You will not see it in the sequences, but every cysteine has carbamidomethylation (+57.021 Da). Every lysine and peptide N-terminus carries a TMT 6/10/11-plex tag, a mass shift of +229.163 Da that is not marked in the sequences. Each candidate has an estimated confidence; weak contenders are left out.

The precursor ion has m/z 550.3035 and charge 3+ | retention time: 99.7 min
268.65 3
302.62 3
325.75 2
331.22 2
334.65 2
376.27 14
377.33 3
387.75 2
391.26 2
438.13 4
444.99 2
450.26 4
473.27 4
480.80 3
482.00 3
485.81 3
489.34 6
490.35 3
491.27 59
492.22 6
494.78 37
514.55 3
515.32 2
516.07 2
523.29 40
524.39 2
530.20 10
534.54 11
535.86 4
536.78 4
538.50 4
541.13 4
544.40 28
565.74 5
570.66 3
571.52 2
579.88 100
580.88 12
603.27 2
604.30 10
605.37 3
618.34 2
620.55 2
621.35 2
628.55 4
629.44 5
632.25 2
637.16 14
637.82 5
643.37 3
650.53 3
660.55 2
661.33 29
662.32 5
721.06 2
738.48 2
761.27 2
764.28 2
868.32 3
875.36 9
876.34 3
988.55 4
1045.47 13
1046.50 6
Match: CLEENLGIDK
Certainty: 99%
Other possibilities: none close
Modified residues: only the fixed ones
Calculated mass: 1647.8908 Da
Intensity explained: 73%
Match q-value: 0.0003
Source protein: Excitatory amino acid transporter 2 (SLC1A2, P43004)
Species: Homo sapiens
Precursor neutral mass: 1647.889 Da
Residues whose order the peaks leave open: C1-E3
Matched peaks: y1 = 376.27 | y1 M+1 = 377.33 | y5++ = 387.75 | b5++ = 438.13 | y2-H2O = 473.27 | y2 = 491.27 | y2 M+1 = 492.22 | b6++ = 494.78 | b7++ = 523.29 | prec-H2O+++ = 544.40 | b8++ = 579.88 | y3 = 604.30 | y3 M+1 = 605.37 | b3 = 632.25 | b9++ = 637.16 | y4-H2O = 643.37 | y4 = 661.33 | y4 M+1 = 662.32 | b4 = 761.27 | b5 = 875.36 | b5 M+1 = 876.34 | b6 = 988.55 | b7 = 1045.47 | b7 M+1 = 1046.50

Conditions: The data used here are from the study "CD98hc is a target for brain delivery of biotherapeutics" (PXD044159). Species of origin: Homo sapiens. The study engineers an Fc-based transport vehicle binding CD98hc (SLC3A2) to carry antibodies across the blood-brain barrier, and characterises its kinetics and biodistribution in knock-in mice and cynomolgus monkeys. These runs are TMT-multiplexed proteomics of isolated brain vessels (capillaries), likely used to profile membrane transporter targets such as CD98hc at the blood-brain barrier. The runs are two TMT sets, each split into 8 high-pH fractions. Proteins were cut into peptides with trypsin. The mass spectrometer used was Orbitrap Fusion, with CID as the fragmentation method. Low-resolution MS/MS; allow 0.5 m/z on fragment masses.